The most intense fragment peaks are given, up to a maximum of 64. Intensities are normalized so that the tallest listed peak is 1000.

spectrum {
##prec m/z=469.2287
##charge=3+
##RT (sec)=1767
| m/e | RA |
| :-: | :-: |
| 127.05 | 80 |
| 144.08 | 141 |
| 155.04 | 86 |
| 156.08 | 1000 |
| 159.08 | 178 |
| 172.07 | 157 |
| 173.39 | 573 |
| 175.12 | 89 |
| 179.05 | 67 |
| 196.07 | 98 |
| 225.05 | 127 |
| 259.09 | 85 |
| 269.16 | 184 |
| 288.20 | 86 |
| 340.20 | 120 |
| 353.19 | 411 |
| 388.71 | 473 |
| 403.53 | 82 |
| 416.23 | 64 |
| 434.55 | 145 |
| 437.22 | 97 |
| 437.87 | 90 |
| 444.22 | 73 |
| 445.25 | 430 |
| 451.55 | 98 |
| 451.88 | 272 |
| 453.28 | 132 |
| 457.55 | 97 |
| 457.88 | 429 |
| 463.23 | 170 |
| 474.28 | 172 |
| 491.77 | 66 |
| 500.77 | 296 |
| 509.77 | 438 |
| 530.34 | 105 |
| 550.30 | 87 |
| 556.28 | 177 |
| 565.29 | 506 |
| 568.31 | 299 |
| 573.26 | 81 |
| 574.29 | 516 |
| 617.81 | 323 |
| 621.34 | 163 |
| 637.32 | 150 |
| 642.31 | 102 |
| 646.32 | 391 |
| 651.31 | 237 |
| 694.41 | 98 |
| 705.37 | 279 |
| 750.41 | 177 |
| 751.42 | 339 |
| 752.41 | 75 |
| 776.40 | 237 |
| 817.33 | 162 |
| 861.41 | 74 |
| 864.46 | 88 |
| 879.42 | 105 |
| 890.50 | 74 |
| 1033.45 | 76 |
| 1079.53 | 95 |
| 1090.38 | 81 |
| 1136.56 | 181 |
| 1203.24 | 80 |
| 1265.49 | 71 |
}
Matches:
1) NGSEELAHDLALH, very strong, 99%
Formula: C59H92N18O22 | Theoretical neutral mass: 1404.6634 Da | Error: +0.6 ppm | Intensity explained: 56% | Backbone bonds with an ion: 12 of 12 | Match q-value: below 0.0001 | Organism: Ferrimicrobium acidiphilum | Cleavage: one end was not made by the enzyme
Ion assignments: 144.08 (a2), 155.04 (b2-NH3), 156.08 (y1), 172.07 (b2), 259.09 (int(EE)), 269.16 (y2), 340.20 (y3), 353.19 (y6++), 388.71 (y7++), 437.22 (int(LAHD)), 445.25 (y8++), 453.28 (y4), 463.23 (precursor-H2O+++), 500.77 (y9-H2O++), 509.77 (y9++), 550.30 (y5-H2O), 565.29 (y10-H2O++), 568.31 (y5), 574.29 (y10++), 617.81 (y11++), 637.32 (y12-H2O++), 646.32 (y12++), 705.37 (y6), 776.40 (y7)

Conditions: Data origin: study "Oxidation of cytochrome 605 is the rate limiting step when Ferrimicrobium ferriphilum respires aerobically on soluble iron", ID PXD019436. The origin of the sample is Ferrimicrobium acidiphilum DSM 19497. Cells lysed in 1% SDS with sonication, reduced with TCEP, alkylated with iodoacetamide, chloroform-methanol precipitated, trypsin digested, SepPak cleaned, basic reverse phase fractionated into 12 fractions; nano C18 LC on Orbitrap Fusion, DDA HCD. Proteolysis: trypsin. Fragmentation by HCD; spectra measured on Orbitrap Fusion.